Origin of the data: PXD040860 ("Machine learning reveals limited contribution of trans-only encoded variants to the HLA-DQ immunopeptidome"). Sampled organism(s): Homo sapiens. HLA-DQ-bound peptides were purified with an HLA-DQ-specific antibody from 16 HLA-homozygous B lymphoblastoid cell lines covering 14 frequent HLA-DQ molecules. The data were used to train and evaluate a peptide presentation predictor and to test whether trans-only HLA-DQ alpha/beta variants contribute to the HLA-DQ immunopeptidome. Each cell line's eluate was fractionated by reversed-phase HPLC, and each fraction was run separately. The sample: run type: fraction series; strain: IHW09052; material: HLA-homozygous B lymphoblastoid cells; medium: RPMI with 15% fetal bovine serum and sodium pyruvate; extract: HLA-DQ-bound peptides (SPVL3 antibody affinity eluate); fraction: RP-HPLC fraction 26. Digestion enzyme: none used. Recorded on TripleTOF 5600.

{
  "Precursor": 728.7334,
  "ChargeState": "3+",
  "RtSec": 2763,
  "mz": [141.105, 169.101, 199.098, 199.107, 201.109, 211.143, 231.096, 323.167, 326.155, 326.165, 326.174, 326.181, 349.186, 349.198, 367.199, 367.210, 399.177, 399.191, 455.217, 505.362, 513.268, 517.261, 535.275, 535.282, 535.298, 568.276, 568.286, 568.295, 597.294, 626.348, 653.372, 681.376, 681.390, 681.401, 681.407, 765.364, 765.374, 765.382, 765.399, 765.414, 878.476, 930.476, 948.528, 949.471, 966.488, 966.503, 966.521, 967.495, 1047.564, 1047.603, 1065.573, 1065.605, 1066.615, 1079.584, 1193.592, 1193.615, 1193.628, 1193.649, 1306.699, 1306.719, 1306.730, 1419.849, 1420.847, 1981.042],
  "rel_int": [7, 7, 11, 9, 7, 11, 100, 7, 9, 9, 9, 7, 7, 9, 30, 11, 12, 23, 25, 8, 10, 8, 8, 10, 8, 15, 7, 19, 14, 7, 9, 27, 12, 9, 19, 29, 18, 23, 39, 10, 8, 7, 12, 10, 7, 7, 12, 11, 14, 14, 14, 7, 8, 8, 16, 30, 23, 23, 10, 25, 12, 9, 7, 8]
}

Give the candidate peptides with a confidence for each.
#1 LPLDELPSTVQLLPAPTPAPD | 99%

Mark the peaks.
- y2, 231.10
- y4, 399.19
- y6, 597.29
- y8, 765.37
- y9, 878.48
- b2, 211.14
- b5, 568.30
- b6, 681.38
- b9, 966.52
- b10, 1065.57
- b11, 1193.65
- b12, 1306.73
- b13, 1419.85
- b9-H2O, 948.53
- b10-H2O, 1047.56
- internal PLD, 326.17
- internal PAPT, 367.20
- internal PLDE, 455.22
- internal PSTVQ, 513.27
- internal PAPTPA, 535.28
- internal PSTVQL, 626.35
- b13 M+1, 1420.85

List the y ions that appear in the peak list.
y2, y4, y6, y8 and y9.

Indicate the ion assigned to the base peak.
Assignment for m/z 231.096: y2, i.e. the last 2 residues (PD), charge 1+.